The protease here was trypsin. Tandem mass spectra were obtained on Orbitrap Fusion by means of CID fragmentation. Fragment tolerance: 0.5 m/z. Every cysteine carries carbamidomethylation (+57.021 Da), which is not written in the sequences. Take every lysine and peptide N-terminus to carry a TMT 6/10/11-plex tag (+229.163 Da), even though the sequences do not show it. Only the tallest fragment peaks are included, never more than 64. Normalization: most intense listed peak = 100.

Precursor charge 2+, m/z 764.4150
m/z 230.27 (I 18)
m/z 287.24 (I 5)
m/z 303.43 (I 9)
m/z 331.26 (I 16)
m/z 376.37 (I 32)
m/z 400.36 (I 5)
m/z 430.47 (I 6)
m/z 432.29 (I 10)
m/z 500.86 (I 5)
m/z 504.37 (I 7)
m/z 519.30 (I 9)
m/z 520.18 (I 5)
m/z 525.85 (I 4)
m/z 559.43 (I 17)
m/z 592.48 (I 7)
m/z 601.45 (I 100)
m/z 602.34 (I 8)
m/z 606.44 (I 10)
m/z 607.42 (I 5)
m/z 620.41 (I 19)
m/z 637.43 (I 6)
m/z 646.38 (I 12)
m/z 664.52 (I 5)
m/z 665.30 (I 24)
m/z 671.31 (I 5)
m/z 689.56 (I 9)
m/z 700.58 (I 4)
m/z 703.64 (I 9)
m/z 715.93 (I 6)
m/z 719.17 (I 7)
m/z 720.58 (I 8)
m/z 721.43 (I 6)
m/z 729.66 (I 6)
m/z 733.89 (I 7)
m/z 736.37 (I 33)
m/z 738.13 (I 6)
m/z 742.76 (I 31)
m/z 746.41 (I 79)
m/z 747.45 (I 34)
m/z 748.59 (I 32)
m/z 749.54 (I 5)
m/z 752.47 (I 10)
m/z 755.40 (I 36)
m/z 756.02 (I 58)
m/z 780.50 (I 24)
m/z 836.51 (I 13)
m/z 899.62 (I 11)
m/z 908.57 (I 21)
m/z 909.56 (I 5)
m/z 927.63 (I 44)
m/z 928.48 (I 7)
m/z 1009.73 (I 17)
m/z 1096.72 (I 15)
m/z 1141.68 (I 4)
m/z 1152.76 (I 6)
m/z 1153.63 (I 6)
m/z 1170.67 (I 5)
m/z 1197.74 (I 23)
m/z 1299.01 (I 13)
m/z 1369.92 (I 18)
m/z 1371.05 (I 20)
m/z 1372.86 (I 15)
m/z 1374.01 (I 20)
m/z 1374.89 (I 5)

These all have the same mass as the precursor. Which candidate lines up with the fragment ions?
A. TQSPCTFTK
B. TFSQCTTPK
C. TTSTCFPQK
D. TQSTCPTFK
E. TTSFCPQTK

C; TTSTCFPQK.

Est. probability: 99%
Identified fragments:
* 303.43 = a1
* 331.26 = b1
* 376.37 = y1
* 432.29 = b2
* 504.37 = y2
* 519.30 = b3
* 592.48 = a4
* 601.45 = y3
* 602.34 = y3 M+1
* 620.41 = b4
* 748.59 = y4
* 749.54 = y4 M+1
* 752.47 = a5
* 755.40 = precursor-H2O(2+)
* 780.50 = b5
* 908.57 = y5
* 927.63 = b6
* 928.48 = b6 M+1
* 1009.73 = y6
* 1096.72 = y7
* 1152.76 = b8
* 1153.63 = b8 M+1
* 1197.74 = y8